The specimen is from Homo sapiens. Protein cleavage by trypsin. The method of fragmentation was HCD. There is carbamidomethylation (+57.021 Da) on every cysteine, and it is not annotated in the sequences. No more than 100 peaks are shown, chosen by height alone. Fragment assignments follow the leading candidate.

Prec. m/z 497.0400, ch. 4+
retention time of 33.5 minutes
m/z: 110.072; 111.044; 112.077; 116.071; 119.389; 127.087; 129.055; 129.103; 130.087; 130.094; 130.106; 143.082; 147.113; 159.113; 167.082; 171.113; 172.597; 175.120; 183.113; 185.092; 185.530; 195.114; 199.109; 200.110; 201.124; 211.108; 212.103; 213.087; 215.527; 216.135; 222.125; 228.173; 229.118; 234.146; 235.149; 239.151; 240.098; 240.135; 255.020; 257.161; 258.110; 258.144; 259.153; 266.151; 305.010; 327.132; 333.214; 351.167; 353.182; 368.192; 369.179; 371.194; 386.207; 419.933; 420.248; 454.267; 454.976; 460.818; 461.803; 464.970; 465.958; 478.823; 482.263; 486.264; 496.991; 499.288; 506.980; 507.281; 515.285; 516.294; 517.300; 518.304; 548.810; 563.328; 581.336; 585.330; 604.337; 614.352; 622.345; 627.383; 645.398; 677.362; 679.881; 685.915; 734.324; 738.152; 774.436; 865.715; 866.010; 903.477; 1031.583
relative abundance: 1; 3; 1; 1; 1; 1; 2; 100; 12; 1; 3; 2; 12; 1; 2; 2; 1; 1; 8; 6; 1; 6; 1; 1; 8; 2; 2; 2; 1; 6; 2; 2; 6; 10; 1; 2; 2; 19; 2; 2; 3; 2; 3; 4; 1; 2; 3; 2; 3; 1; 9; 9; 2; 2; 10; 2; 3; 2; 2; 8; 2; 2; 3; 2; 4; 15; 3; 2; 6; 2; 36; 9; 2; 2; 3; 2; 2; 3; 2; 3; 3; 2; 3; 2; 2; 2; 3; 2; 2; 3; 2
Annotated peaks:
m/z 147.11: y1
m/z 234.15: y2
m/z 333.21: y3
m/z 420.25: y4
m/z 517.30: y5
m/z 259.15: y5++
m/z 645.40: y6
m/z 774.44: y7
m/z 903.48: y8
m/z 1031.58: y9
m/z 679.88: y12++
m/z 257.16: b2
m/z 386.21: b3
m/z 499.29: b4
m/z 627.38: b5
m/z 129.10: y1-H2O
m/z 130.09: y1-NH3
m/z 216.14: y2-H2O
m/z 507.28: y9-H2O++
m/z 239.15: b2-H2O
m/z 240.14: b2-NH3
m/z 368.19: b3-H2O
m/z 369.18: b3-NH3
m/z 185.09: b3-NH3++
m/z 482.26: b4-NH3
m/z 201.12: internal-VE-CO
m/z 211.11: internal-VE-H2O
m/z 228.17: internal-KV
m/z 229.12: internal-VE
m/z 240.10: internal-QE-H2O
m/z 258.11: internal-QE
m/z 258.14: internal-KE
m/z 353.18: internal-QEI-H2O
m/z 371.19: internal-QEI
m/z 515.29: internal-KEEK
m/z 130.11: y1-H2O M+1
m/z 235.15: y2 M+1
m/z 516.29: internal-KEEK M+1
m/z 518.30: y5 M+1
Peptide candidates:
1. KQEIKVEVKEEKPSVSK - firm
Elemental formula: C87H153N23O29; Monoisotopic mass: 1984.1205 Da; Precursor mass error: +5.3 ppm; Species: Homo sapiens; Precursor neutral mass: 1984.131 Da; Residues the ladder does not order: K1-Q2, V6-V8